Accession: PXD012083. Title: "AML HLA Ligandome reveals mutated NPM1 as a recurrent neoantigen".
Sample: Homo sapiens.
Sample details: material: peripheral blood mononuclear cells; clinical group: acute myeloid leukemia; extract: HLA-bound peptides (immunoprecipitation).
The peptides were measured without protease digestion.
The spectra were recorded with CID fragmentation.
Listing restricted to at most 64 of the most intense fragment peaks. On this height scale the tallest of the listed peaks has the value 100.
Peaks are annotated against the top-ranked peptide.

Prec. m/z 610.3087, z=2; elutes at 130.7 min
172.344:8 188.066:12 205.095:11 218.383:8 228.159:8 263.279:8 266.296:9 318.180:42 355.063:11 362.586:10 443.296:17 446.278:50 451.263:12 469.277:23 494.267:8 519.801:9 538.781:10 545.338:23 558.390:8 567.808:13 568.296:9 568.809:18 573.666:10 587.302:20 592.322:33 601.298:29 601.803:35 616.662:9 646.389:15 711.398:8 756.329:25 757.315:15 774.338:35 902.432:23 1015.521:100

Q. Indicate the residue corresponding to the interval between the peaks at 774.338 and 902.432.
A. It works out to 128.094, which fits lysine (K) (residue mass 128.095).

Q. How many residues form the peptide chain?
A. 10 residues in total.

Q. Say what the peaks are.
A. y(1) +W 205.095 | y(2) +L 318.180 | y(3) +K 446.278 | y(4) +V 545.338 | y(5) +T 646.389 | b(7) 774.338 | b(8) +K 902.432 | b(9) +L 1015.521 | b(7)-H2O 756.329 | b(7)-NH3 757.315 | parent-H2O++ 601.298 | parent-NH3++ 601.803

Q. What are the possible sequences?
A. GSWDQTVKLW
Posterior probability: 99%
Alternatives: n/a

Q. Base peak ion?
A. You are looking at b(9) at m/z 1015.521, which corresponds to the first 9 residues (GSWDQTVKL), charge 1+.